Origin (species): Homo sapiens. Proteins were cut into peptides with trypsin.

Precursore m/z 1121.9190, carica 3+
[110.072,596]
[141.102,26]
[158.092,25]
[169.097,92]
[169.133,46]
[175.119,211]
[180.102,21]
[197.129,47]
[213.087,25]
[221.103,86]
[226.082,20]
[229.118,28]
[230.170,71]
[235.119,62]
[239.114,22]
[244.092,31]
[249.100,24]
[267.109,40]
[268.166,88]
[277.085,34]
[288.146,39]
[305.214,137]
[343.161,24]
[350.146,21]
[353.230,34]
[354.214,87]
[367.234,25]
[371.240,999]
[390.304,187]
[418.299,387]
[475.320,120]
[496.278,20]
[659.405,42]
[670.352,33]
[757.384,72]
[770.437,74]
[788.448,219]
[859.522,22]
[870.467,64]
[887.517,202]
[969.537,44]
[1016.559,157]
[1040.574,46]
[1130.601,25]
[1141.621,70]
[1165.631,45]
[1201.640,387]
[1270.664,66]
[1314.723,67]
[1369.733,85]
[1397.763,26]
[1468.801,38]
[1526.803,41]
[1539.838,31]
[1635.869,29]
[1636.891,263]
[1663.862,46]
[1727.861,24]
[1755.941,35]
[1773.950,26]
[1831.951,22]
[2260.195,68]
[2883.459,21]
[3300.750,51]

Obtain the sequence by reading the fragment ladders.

The precursor, m/z 1121.9190 with charge state 3+, has neutral mass 3362.735 Da.

y series, C-terminal residue first, counted from water plus a proton (19.018):
y1 175.119: +156.101 = R
y3 371.240: +196.121 = tentatively P + V, order unknown
y? 670.352: +299.112 = an unread stretch
y? 757.384: +87.032 = S
y? 870.467: +113.083 = L/I
y? 969.537: +99.070 = V
y? 1040.574: +71.037 = A
y? 1141.621: +101.047 = T
y? 1270.664: +129.043 = E
y? 1369.733: +99.069 = V
y? 1468.801: +99.068 = V
y? 1539.838: +71.037 = A
y? 1636.891: +97.053 = P
y? 1773.950: +137.059 = H
Whole peptide (MH+) minus the last y ion: 1589.79 = an unread stretch

b ions, from the N-terminus, starting at a proton (1.007):
b1 418.299: +417.292 = L/I with the terminal +304.21
b2 475.320: +57.021 = G
b4 659.405: +184.085 = tentatively P + S, order unknown
b5 788.448: +129.043 = E
b6 887.517: +99.069 = V
b7 1016.559: +129.042 = E
b8 1130.601: +114.042 = N
b9 1201.640: +71.039 = A
b10 1314.723: +113.083 = L/I
b? 1727.861: +413.138 = an unread stretch

b 1314.723 plus y 1773.950 differs from the neutral mass plus two protons by 276.08 = tentatively E + M(+15.99), order unknown

Partial sequence: (+304.21)-LG<gap 184.085>EVENAL<gap 276.08>HPAVVETAVLS<gap 299.112><gap 196.121>R. L is written for L/I.

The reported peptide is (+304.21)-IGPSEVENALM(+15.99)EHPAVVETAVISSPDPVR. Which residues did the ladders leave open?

Gap 184.085 -> PS (184.085)
Gap 276.08 -> M(+15.99)E (276.078)
Gap 299.112 -> SPD (299.112)
Gap 196.121 -> PV (196.121)
Whole peptide: calculated 3362.735 Da, measured 3362.735.

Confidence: 0.99
Fragment ions:
imm H 110.072
PA-CO internal 141.102
y1-NH3 158.092
PA internal 169.097
PV-CO internal 169.133
y1 175.119
PV internal 197.129
PD internal 213.087
EN-H2O internal 226.082
EV internal 229.118
HP internal 235.119
EH-CO internal 239.114
EN internal 244.092
EH-H2O internal 249.100
EH internal 267.109
PAV internal 268.166
M(+15.99)E internal 277.085
cleaved tag 305.214
VEN internal 343.161
y3-H2O 353.230
y3-NH3 354.214
PAVV internal 367.234
y3 371.240
a1 390.304
b1 418.299
b2 475.320
PAVVE internal 496.278
b4 659.405
y6 670.352
y7 757.384
b5 788.448
a6 859.522
y8 870.467
b6 887.517
y9 969.537
b7 1016.559
y10 1040.574
b8 1130.601
y11 1141.621
b9 1201.640
y12 1270.664
b10 1314.723
y13 1369.733
b11-CH4SO 1397.763
y14 1468.801
b12-CH4SO 1526.803
y15 1539.838
y16 1636.891
b13-CH4SO 1663.862
b13 1727.861
y17-H2O 1755.941
y17 1773.950
b15-CH4SO 1831.951